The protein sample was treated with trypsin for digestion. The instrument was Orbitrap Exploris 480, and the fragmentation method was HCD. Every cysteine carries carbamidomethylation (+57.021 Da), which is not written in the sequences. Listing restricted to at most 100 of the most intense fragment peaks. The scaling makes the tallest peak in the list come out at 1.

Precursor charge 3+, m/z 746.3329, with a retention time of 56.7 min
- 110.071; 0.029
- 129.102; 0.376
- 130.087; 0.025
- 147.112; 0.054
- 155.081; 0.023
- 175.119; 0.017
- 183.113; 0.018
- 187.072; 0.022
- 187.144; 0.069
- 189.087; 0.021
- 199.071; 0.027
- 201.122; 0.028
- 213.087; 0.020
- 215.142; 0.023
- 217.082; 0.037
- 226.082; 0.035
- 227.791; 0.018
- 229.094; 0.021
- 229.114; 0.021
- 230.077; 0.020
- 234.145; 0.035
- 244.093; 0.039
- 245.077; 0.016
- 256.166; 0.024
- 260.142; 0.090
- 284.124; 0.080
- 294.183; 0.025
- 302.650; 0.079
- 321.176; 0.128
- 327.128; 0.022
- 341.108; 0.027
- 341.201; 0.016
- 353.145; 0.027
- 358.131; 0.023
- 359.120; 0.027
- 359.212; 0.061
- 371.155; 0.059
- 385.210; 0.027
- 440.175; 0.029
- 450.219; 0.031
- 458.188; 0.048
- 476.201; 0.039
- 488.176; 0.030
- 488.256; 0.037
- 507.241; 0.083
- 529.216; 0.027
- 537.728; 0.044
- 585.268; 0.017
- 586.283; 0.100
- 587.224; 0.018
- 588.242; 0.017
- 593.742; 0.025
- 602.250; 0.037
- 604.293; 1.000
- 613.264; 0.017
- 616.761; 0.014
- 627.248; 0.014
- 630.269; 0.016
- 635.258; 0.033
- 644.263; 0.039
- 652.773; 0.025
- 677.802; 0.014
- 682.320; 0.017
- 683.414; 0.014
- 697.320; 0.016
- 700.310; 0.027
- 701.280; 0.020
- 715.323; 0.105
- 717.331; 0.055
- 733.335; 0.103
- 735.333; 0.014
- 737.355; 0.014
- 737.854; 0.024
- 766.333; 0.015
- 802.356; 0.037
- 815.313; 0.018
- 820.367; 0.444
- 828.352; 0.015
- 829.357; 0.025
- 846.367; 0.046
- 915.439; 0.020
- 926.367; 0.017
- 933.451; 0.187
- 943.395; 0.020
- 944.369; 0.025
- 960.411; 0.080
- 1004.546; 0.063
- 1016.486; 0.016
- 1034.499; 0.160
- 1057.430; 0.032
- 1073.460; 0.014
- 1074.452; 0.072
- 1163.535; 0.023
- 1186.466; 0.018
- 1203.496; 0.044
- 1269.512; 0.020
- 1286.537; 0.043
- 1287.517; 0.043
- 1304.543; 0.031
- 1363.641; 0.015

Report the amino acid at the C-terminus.
Lysine, i.e. K.

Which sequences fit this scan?
#1 MKVENDENNETLSEPGESSK [0.99]

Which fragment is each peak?
ion	m/z
y1-H2O	129.10
y1-NH3	130.09
y1	147.11
int. PG	155.08
int. LS-H2O	183.11
int. GE	187.07
int. SE-CO	189.09
int. SE-H2O	199.07
int. LS	201.12
int. SE	217.08
int. EN-H2O	226.08
int. NN	229.09
int. ND	230.08
y2	234.15
int. EN	244.09
int. DE	245.08
b2	260.14
int. EPG	284.12
y6 2+	302.65
y3	321.18
int. END-H2O	341.11
b3-H2O	341.20
int. END	359.12
b3	359.21
int. SEPG	371.16
y4	450.22
int. VEND	458.19
b4	488.26
y5	507.24
b9-NH3 2+	529.22
b9 2+	537.73
b5-NH3	585.27
y6-H2O	586.28
b10-NH3 2+	593.74
b10 2+	602.25
y6	604.29
b11-NH3 2+	644.26
b11 2+	652.77
y7-H2O	715.32
y7	733.34
y8-H2O	802.36
y8	820.37
b7-H2O	828.35
b7	846.37
y9-H2O	915.44
y9	933.45
b8	960.41
y10-H2O	1016.49
y10	1034.50
b9-NH3	1057.43
b9	1074.45
y11	1163.54
b10-NH3	1186.47
b10	1203.50
b11-H2O	1286.54
b11-NH3	1287.52
b11	1304.54

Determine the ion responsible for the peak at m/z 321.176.
The peak at m/z 321.176 is y3: the last 3 residues (SSK), charge 1+.

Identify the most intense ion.
It is y6 at m/z 604.293: the last 6 residues (PGESSK), charge 1+.

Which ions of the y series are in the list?
y1, y2, y3, y4, y5, y6, y7, y8, y9, y10 and y11.